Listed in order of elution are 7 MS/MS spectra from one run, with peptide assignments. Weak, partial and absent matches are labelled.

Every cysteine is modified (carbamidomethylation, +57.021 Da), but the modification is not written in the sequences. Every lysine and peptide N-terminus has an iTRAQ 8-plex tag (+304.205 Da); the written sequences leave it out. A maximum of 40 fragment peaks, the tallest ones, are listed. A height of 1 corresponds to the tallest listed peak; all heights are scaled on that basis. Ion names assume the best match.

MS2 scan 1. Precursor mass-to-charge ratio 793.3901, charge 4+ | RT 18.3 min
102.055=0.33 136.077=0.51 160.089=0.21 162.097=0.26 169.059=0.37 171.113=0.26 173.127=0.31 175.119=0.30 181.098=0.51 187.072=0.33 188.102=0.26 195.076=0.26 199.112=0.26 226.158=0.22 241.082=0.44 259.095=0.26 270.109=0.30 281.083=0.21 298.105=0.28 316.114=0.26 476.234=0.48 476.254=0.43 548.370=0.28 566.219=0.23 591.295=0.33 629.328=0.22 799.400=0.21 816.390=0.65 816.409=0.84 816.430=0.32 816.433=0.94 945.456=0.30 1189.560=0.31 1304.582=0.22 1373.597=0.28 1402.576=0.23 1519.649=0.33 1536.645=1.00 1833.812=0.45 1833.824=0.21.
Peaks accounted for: none
Possible peptides: no reliable match

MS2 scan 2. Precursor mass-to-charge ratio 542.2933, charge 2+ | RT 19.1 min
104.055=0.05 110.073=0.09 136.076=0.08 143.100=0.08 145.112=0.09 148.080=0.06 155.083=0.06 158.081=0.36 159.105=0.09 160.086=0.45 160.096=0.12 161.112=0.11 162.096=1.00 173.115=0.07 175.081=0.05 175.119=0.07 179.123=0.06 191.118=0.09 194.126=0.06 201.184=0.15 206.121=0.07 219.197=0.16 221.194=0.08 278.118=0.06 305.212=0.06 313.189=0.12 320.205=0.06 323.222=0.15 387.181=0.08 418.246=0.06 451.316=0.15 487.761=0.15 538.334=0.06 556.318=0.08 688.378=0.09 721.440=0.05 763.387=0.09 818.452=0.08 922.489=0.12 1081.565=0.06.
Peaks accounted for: none
Possible peptides: unknown

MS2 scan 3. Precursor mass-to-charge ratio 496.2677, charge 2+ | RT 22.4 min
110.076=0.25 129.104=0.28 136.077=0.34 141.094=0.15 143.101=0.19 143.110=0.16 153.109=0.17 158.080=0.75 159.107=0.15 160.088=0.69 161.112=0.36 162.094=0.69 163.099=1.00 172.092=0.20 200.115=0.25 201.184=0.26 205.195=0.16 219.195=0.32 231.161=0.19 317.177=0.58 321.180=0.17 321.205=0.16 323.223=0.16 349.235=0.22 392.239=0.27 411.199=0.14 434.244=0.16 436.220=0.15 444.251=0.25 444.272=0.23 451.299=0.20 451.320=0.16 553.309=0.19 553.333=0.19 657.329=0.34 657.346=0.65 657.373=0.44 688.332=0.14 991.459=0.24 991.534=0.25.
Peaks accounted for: none
Possible peptides: no peptide assigned

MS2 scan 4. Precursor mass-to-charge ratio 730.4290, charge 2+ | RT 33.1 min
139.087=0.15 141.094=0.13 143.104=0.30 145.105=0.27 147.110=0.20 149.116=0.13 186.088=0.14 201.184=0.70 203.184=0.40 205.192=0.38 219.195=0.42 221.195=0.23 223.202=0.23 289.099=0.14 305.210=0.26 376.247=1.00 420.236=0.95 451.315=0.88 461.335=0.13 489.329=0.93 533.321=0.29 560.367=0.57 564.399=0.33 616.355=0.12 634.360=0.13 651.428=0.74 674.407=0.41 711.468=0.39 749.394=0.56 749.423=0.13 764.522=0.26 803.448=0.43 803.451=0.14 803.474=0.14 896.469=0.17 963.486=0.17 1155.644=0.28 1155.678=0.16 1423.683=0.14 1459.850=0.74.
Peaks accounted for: 420.236 [b1], 451.315 [y1], 1459.850 [parent], 749.394 [b4], 711.468 [y3], 564.399 [y2], 305.210 [cleaved tag], 896.469 [b5]
Possible peptides: {"DDTIFIK": "40%", "something unlisted": "60%"}

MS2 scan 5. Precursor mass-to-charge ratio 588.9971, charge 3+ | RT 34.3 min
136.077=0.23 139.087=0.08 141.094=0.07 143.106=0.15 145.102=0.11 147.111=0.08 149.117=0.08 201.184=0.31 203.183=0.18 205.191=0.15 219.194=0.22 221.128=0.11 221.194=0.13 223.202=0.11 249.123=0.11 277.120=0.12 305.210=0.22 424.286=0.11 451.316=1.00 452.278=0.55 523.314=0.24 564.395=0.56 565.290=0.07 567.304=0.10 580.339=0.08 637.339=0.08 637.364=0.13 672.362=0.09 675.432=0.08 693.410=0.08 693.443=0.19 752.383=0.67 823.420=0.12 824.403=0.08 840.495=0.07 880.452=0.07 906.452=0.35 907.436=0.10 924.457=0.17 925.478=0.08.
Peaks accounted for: none
Possible peptides: no reliable match

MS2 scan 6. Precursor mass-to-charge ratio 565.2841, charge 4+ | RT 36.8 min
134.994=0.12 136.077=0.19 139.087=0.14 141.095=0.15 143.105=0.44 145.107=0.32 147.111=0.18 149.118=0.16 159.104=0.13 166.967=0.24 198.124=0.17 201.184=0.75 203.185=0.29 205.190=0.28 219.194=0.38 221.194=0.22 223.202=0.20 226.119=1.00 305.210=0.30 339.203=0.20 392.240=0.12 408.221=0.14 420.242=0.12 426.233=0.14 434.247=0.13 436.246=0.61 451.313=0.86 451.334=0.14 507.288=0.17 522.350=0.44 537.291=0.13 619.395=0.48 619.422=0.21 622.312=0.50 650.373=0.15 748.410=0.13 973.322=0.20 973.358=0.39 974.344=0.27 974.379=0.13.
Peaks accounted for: none
Possible peptides: not identified

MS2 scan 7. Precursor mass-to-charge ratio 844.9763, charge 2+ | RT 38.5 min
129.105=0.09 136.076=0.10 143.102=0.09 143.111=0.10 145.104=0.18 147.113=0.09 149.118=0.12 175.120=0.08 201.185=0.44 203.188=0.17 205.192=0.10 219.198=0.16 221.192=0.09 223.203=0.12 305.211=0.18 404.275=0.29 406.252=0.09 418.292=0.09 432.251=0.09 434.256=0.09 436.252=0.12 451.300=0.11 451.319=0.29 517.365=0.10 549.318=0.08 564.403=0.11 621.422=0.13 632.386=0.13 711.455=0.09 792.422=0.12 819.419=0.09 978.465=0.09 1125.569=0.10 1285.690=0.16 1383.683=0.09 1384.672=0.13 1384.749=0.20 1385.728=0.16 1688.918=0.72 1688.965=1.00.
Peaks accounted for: 451.319 [y1], 305.211 [cleaved tag], 436.252 [b1], 792.422 [b4], 564.403 [y2]
Possible peptides: {"MLENADFLK": "75%", "something unlisted": "25%"}

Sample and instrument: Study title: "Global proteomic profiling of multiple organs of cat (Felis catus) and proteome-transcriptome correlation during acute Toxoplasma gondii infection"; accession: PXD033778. Sample from Felis catus. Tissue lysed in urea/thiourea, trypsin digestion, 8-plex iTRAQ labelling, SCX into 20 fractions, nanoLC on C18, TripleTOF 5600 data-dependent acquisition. Conditions of this sample: time: 7 days post-infection. The protease used was trypsin. Measurements were performed with TripleTOF 5600 as the instrument.